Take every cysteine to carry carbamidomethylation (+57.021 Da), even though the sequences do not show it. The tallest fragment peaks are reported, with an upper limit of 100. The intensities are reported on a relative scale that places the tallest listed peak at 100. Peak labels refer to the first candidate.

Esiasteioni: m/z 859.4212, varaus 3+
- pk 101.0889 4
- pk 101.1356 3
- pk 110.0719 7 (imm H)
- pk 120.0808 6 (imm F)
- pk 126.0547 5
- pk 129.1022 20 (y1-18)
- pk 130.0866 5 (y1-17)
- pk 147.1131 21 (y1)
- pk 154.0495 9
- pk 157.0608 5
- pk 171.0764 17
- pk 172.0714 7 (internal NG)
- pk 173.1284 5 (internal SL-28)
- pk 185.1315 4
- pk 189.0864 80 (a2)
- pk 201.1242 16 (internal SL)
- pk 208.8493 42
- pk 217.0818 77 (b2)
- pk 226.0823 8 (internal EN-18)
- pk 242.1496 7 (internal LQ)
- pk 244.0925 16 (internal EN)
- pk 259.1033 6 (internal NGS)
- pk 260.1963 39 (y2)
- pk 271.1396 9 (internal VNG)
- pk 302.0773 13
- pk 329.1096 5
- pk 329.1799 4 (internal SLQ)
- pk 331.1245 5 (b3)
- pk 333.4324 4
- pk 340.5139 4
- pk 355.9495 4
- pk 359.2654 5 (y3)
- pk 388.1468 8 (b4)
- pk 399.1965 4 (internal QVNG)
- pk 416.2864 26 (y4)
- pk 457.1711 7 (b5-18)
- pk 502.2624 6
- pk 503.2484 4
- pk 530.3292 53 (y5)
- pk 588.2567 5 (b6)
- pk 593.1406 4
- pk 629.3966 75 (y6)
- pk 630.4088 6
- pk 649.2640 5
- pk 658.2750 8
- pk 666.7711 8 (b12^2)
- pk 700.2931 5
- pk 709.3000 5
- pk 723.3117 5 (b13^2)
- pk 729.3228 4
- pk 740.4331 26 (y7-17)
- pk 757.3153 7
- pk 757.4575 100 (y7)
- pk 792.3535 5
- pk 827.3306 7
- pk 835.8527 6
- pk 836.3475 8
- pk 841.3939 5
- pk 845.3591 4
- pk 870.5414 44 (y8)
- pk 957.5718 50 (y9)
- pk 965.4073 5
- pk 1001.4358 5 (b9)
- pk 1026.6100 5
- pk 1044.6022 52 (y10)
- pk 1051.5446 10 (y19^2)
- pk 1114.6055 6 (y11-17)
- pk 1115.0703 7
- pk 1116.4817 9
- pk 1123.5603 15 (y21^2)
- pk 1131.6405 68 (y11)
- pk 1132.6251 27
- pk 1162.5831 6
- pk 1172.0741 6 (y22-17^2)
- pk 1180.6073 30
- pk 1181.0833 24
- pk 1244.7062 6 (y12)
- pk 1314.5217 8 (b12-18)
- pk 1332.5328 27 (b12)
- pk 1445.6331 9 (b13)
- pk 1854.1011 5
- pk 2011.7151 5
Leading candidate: SENGSLEFHDDTLSSSLQVNGVLK [0.99]
Intensity explained: 75%; Backbone bonds with an ion: 18 of 23; Residues whose order the peaks leave open: S1-E2, E7-H9, D10-T12

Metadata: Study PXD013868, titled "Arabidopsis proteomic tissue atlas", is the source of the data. The sample originates from Arabidopsis thaliana. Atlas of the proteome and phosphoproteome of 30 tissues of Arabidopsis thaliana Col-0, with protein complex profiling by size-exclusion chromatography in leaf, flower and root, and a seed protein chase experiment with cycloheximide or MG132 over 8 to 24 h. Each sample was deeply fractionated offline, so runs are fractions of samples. The sample: strain: Columbia-0; genotype: wild type. The protease used was trypsin. MS2 spectra: HCD, acquired on Q Exactive HF.